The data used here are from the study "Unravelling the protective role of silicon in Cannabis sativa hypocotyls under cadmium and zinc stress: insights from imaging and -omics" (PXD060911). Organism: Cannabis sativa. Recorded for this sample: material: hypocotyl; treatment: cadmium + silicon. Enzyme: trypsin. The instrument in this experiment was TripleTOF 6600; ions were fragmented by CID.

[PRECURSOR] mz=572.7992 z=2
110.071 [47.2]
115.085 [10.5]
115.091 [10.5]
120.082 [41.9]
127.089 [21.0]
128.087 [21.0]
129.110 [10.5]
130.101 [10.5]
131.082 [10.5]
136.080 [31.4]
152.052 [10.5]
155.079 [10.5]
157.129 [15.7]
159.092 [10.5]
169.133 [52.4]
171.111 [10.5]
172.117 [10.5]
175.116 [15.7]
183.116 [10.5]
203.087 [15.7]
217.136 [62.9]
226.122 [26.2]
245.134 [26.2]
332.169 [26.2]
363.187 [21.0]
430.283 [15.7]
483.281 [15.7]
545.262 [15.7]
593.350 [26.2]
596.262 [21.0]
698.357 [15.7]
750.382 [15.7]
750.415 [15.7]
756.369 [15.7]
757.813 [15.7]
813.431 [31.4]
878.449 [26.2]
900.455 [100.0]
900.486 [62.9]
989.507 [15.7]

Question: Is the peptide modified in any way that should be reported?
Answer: No, there is none to report.

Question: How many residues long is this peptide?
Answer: Residue count: 10.

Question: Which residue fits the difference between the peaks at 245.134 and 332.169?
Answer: A difference of 87.035 is observed; it matches serine (S), residue mass 87.032.

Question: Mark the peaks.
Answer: 175.116 (y1); 430.283 (y4); 593.350 (y5); 813.431 (y7); 900.455 (y8); 245.134 (b2); 332.169 (b3); 217.136 (a2); 136.080 (Y immonium)

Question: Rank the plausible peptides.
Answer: LMSGYYLAAR
Estimated probability: 98%

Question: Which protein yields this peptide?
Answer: alpha-mannosidase (A0A803QKY2), residues 1422 to 1431 (not unique: other genes encoding it, 1).

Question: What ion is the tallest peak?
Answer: m/z 900.455, ion y8, the last 8 residues (SGYYLAAR), charge 1+.